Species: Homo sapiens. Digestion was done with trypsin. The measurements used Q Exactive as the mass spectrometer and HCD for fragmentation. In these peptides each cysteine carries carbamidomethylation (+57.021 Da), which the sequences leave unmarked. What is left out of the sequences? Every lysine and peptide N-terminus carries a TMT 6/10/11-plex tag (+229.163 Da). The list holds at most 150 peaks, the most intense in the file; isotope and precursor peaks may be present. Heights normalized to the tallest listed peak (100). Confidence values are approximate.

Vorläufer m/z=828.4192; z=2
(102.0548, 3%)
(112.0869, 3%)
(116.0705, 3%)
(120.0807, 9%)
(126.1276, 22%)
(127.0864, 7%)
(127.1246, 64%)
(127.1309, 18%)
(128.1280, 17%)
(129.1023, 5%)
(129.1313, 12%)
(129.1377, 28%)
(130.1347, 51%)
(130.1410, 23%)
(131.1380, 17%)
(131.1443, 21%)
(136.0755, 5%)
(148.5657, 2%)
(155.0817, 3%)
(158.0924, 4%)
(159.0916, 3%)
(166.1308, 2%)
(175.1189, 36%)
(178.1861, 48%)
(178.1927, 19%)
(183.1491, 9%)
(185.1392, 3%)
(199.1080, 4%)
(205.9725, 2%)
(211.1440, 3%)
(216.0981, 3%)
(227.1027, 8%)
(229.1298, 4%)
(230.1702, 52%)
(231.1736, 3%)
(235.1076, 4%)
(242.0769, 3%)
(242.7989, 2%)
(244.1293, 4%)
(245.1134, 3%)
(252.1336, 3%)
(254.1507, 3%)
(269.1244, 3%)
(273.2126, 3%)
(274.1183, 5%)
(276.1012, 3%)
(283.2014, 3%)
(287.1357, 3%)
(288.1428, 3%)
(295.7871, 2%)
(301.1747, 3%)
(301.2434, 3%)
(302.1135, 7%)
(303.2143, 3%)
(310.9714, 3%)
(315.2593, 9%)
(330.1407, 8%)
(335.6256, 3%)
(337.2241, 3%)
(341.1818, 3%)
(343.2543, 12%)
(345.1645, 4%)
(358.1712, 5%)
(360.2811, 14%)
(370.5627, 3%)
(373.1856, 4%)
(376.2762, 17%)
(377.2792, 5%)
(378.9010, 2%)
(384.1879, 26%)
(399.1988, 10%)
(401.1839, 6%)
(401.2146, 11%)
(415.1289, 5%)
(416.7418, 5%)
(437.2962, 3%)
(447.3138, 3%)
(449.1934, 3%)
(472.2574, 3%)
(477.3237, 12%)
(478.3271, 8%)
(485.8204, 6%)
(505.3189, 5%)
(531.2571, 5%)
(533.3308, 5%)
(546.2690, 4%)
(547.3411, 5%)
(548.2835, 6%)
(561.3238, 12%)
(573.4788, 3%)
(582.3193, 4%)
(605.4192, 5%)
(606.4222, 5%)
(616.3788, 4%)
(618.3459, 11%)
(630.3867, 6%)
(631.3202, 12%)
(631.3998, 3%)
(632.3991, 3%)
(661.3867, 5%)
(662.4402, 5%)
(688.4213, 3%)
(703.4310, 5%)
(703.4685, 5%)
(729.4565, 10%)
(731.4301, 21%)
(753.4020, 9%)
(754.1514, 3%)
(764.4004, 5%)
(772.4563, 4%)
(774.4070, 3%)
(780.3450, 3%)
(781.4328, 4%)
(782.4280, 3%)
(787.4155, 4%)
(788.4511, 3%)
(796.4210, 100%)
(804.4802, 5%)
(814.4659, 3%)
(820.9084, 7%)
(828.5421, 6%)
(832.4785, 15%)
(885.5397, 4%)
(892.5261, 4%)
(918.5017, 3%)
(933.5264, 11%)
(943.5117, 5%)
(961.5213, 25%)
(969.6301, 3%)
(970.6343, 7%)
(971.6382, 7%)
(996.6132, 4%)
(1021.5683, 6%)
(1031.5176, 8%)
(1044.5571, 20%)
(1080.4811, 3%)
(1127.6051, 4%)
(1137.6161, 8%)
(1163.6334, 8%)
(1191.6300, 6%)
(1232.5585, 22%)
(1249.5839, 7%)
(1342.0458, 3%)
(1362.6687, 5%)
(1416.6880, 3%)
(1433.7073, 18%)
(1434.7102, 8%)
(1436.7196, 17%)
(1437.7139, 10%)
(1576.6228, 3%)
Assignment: LW(diox)GLTEM(ox)FPER, highly likely
Modifications: dioxidation on W2 and oxidation on M7
Elemental formula: C72[13C]4H115N16[15N]O22S
Calculated mass: 1654.8228 Da
Precursor error: +0.6 ppm
Cleavages seen: 9 of 10
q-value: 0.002
From protein: Mitochondrial import receptor subunit TOM22 homolog (TOMM22, Q9NS69)
Protein positions: 48-58
Protein's organism: Homo sapiens
Peak labels:
| m/z | ion |
|---|---|
| 796.4210 | parent-CH4SO++ |
| 127.1246 | reporter ion |
| 230.1702 | tag ion |
| 130.1347 | reporter ion |
| 175.1189 | y_1 |
| 129.1377 | reporter ion |
| 384.1879 | y_3-NH3 |
| 961.5213 | b_6 |
| 130.1410 | reporter ion |
| 126.1276 | reporter ion |
| 731.4301 | b_4 |
| 131.1443 | reporter ion |
| 1044.5571 | b_7-CH4SO |
| 127.1309 | reporter ion |
| 131.1380 | reporter ion |
| 128.1280 | reporter ion |
| 832.4785 | b_5 |
| 343.2543 | b_1 |
| 129.1313 | reporter ion |
| 631.3202 | y_5-CH4SO |
| 561.3238 | b_2 |
| 933.5264 | a_6 |
| 618.3459 | b_3 |
| 401.2146 | y_3 |
| 120.0807 | imm(F) |
| 315.2593 | a_1 |
| 1031.5176 | y_9-CH4SO |
| 1249.5839 | y_10-CH4SO |
| 548.2835 | y_4 |
| 1191.6300 | b_8-CH4SO |
| 703.4310 | a_4 |
| 533.3308 | a_2 |
| 804.4802 | a_5 |
| 531.2571 | y_4-NH3 |
| 943.5117 | b_6-H2O |
| 158.0924 | y_1-NH3 |
| 102.0548 | imm(E) |
| 231.1736 | tag ion iso1 |
| 814.4659 | b_5-H2O |
| 287.1357 | y_2-NH3 |
| 159.0916 | imm(W) |
| 112.0869 | imm(R-NH3) |